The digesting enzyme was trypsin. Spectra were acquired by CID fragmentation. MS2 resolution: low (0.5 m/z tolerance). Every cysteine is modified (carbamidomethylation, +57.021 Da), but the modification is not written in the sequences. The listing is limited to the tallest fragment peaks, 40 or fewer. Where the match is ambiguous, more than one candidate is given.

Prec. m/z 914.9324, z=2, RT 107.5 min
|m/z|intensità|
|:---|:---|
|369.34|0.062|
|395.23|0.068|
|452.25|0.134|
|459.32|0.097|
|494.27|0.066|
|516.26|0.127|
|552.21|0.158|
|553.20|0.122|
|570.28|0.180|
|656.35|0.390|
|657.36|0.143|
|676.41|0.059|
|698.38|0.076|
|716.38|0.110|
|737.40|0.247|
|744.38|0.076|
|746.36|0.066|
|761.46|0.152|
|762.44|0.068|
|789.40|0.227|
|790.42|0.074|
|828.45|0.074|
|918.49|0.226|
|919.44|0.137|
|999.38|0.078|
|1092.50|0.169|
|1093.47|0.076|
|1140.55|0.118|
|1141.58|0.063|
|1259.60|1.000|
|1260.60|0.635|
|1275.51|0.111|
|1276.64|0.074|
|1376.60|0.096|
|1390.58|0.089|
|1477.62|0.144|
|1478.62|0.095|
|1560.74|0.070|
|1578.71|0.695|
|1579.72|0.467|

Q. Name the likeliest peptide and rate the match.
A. {"HITSMPYFDGYQLEK": 0.99}

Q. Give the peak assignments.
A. y10 at 1259.60 | y13 at 1578.71 | y10 iso1 at 1260.60 | y13 iso1 at 1579.72 | y6 at 737.40 | b5 at 570.28 | b9 at 1092.50 | b5-H2O at 552.21 | y12 at 1477.62 | y12 iso1 at 1478.62 | y11 at 1390.58 | y8 at 999.38 | b9 iso1 at 1093.47 | y13-H2O at 1560.74

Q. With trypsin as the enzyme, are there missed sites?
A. None present.

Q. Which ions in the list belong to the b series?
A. b5 and b9.

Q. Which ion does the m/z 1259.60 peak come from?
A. Ion y10 is the peak at m/z 1259.60: the last 10 residues (PYFDGYQLEK), charge 1+.